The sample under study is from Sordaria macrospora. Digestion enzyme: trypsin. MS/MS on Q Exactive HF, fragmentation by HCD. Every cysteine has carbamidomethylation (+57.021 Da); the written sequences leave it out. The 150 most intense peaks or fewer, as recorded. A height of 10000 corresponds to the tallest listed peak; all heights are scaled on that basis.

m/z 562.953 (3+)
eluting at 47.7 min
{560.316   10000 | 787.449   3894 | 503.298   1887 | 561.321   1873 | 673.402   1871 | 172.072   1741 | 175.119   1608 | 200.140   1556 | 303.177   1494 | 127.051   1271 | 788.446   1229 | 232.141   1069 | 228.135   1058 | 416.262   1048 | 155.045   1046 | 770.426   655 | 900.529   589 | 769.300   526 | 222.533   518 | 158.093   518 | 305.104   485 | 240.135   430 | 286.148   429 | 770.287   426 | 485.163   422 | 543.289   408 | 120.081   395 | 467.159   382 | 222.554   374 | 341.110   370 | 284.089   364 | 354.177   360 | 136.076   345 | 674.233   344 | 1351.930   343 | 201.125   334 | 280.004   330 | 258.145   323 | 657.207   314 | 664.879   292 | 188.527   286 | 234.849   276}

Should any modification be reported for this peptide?
Nope.

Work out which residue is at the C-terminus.
The residue is arginine (R).

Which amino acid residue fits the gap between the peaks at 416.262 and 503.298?
The step is 87.036; serine (S) has residue mass 87.032 and matches it.

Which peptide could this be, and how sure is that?
GNEGGSGDIINIGSIAGR
Probability: 0.99
Other candidates: none close

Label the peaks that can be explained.
155.045 -> b(2)-NH3 | 158.093 -> y(1)-NH3 | 172.072 -> b(2) | 175.119 -> y(1) | 200.140 -> IN-CO internal | 201.125 -> SI internal | 228.135 -> IN internal | 232.141 -> y(2) | 240.135 -> IGS-H2O internal | 258.145 -> IGS internal | 284.089 -> b(3)-NH3 | 286.148 -> y(3)-NH3 | 303.177 -> y(3) | 341.110 -> b(4)-NH3 | 416.262 -> y(4) | 485.163 -> b(6)-NH3 | 503.298 -> y(5) | 543.289 -> y(6)-NH3 | 560.316 -> y(6) | 561.321 -> y(6) 13C | 657.207 -> b(8)-NH3 | 673.402 -> y(7) | 674.233 -> b(8) | 770.426 -> y(8)-NH3 | 787.449 -> y(8) | 788.446 -> y(8) 13C | 900.529 -> y(9)

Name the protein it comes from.
Oxidoreductase (SMACR_03789, A0A8S9A365), residues 254 to 271.

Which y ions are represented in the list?
y1, y2, y3, y4, y5, y6, y7, y8 and y9.

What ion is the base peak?
You are looking at y(6) at m/z 560.316, which corresponds to the last 6 residues (GSIAGR), charge 1+.

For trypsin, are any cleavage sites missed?
Zero.